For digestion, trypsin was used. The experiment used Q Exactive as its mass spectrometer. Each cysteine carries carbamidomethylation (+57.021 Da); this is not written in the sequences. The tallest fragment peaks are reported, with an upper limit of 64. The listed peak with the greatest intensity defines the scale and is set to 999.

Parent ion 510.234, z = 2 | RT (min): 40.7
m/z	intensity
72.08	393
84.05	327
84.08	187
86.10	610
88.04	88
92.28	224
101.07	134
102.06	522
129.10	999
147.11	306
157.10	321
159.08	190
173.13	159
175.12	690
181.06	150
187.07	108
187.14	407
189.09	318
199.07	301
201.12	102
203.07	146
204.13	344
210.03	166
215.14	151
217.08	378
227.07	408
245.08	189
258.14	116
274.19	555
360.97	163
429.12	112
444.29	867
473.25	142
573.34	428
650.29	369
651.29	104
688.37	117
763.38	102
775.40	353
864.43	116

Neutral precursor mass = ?
A neutral mass of 1018.453 Da follows from (m/z − 1.00728) × 2.

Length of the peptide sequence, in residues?
9 amino acid residues.

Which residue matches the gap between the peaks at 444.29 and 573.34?
The spacing of 129.05 matches glutamate (E), whose residue mass is 129.04.

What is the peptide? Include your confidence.
1) EDSDEGIVR - 99%

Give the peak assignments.
444.29: y4
175.12: y1
86.10: imm. L/I
274.19: y2
102.06: a1
573.34: y5
227.07: b2-18
72.08: imm. V
217.08: a2
775.40: y7
84.05: imm. E-18
159.08: int(EG-28)
245.08: b2
203.07: int(DS)
688.37: y6
429.12: b4-18
187.07: int(EG)
88.04: imm. D

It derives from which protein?
Elongation factor G, mitochondrial (THAPSDRAFT_25629, B8CET1, Thalassiosira pseudonana), residues 381 to 389.